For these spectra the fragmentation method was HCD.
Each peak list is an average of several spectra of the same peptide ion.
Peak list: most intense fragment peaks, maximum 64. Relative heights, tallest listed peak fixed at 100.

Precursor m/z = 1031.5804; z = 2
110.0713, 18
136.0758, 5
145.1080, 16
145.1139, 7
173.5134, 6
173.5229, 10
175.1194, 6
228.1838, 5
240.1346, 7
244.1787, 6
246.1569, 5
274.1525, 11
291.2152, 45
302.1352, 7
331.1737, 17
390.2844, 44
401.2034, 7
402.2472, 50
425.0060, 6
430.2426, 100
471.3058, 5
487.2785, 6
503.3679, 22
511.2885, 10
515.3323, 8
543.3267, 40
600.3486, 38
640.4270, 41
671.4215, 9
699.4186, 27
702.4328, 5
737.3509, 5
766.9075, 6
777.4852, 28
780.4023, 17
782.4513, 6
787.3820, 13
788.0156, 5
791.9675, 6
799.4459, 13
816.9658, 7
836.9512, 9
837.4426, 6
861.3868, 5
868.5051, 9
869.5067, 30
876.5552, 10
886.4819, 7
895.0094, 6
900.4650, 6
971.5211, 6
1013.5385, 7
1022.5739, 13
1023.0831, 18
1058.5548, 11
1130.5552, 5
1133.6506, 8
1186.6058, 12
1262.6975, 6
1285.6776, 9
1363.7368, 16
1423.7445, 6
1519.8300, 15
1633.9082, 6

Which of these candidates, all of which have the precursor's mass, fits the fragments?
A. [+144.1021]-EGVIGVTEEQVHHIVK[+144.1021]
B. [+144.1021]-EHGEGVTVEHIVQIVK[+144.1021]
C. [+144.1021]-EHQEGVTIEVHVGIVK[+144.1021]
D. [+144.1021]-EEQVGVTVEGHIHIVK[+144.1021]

Option: A; peptide: [+144.1021]-EGVIGVTEEQVHHIVK[+144.1021]. Ion types: b and y; matched: 24 for A, 8 for B, 8 for C and 9 for D.

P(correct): 99%
Fragment assignments:
ion	m/z
b3	430.24
a3	402.25
y1	291.22
y2	390.28
y4	640.43
b4	543.33
b5	600.35
y5	777.49
b6	699.42
y3	503.37
precursor-H2O^2+ isotope	1023.08
Imm-H	110.07
b2	331.17
b13^2+	780.40
cleaved tag	145.11
y10	1363.74
y12	1519.83
precursor-H2O^2+	1022.57
b10	1186.61
b9	1058.55
b1	274.15
y6	876.56
a6	671.42
b11	1285.68
b14^2+	836.95
a4	515.33
y8	1133.65
b15^2+	886.48
y13^2+	816.97
b7-H2O	782.45
b14^2+ isotope	837.44
y15^2+	895.01
int VHHI	487.28
y9	1262.70
a1	246.16